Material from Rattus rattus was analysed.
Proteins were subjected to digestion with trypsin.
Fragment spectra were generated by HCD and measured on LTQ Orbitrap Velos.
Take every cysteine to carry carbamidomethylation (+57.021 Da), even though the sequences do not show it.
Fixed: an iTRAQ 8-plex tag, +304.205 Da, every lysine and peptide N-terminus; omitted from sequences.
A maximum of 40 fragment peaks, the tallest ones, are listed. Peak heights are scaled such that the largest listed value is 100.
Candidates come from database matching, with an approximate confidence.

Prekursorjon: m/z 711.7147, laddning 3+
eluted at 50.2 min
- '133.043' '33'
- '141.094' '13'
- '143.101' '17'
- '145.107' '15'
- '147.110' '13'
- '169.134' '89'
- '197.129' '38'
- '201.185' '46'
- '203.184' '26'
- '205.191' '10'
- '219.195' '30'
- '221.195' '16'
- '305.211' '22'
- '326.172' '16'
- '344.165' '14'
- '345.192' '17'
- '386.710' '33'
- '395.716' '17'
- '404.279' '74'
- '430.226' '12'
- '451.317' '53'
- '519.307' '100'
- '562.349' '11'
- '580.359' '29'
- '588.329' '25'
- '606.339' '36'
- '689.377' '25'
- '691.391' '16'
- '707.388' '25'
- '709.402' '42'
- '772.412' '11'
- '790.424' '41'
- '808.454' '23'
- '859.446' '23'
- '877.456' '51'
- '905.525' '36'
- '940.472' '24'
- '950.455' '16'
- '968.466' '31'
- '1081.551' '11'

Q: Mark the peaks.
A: 451.32 y1+ | 580.36 y2+ | 709.40 y3+ | 905.53 y5+ | 404.28 b1+ | 519.31 b2+ | 606.34 b3+ | 707.39 b4+ | 968.47 b6+ | 1081.55 b7+ | 562.35 y2-H2O+ | 691.39 y3-H2O+ | 588.33 b3-H2O+ | 689.38 b4-H2O+ | 790.42 b5-H2O+ | 950.46 b6-H2O+ | 940.47 a6+ | 169.13 int(PV-CO) | 197.13 int(PV) | 326.17 int(PVE) | 133.04 Imm-C(cam) | 305.21 whole tag

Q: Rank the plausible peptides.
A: VDSTTCLFPVEEK
Match confidence: firm, 99%